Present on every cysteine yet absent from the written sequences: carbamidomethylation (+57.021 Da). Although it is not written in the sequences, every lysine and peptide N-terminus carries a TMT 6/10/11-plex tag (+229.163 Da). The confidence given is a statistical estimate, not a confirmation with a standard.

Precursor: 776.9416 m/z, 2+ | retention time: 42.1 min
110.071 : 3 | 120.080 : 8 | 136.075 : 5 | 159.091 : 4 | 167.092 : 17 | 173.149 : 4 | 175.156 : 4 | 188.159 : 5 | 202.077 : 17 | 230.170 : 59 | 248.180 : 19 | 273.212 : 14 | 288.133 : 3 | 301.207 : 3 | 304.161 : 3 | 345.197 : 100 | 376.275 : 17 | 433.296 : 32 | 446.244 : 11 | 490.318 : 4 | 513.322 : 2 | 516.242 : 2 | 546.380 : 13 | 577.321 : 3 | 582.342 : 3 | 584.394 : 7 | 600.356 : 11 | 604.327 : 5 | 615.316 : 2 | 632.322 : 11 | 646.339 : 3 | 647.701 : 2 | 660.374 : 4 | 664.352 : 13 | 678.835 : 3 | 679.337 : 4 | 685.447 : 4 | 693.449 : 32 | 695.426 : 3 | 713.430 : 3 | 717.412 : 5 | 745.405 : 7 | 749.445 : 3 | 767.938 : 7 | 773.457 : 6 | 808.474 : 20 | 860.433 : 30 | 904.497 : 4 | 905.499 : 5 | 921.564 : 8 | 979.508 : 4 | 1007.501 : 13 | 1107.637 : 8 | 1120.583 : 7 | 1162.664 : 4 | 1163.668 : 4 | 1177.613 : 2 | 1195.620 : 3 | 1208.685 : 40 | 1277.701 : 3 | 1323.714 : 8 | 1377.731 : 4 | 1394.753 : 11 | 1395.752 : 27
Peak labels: y1+ = 376.275, y2+ = 433.296, y3+ = 546.380, y4+ = 693.449, y5+ = 808.474, y6+ = 921.564, y7+ = 1107.637, y8+ = 1208.685, b1+ = 345.197, b2+ = 446.244, b3+ = 632.322, b4+ = 745.405, b5+ = 860.433, b6+ = 1007.501, b7+ = 1120.583, b8+ = 1177.613, a3+ = 604.327, a4+ = 717.412, a6+ = 979.508, p-H2O++ = 767.938, int TW = 288.133, int TWID = 516.242, imm(F) = 120.080, imm(W) = 159.091, intact tag = 230.170
Leading candidate: N(+0.98)TWIDFIGK, 0.99
Molecular formula: C68[13C]8H115N13[15N]2O19
Monoisotopic mass: 1551.8703 Da
Precursor error: -1.0 ppm
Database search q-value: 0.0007
Order not shown by the fragments: none

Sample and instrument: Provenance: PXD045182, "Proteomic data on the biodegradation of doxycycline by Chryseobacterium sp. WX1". The sample material stems from Chryseobacterium sp. P567. Sample details: strain: WX1; material: cells; time: 24 h; medium: doxycycline degradation medium. Proteins were subjected to digestion with trypsin. Instrument: Orbitrap Exploris 480, HCD.